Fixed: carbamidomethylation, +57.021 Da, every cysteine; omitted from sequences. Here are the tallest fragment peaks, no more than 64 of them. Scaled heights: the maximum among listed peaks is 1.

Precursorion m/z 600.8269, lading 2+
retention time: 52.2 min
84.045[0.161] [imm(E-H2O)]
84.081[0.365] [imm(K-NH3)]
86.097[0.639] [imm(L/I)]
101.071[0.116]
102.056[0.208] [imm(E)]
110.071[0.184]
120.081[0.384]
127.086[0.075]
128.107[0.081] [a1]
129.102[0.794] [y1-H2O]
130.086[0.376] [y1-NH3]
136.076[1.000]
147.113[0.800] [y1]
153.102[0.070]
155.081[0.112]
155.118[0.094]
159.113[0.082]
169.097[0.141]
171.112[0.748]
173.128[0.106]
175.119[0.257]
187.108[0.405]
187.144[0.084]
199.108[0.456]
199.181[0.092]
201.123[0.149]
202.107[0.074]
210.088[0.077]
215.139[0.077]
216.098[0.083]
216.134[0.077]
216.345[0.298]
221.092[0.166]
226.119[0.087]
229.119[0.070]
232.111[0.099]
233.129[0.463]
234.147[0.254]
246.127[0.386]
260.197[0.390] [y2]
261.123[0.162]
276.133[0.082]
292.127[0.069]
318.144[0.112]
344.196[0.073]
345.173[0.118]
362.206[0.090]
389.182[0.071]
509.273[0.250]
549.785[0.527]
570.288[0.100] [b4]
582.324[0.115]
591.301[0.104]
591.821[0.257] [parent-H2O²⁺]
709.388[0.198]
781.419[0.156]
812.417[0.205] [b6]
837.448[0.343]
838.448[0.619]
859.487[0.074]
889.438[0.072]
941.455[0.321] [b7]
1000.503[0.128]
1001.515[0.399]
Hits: {"[+42.0106]-LREEIEELK": "60%"}
Measured neutral mass: 1199.639 Da

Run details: The sample was obtained from Mus musculus. Sample conditions: strain: C57BL/6; material: jejunum enterocytes. Digestion enzyme: trypsin. Frag. method: HCD.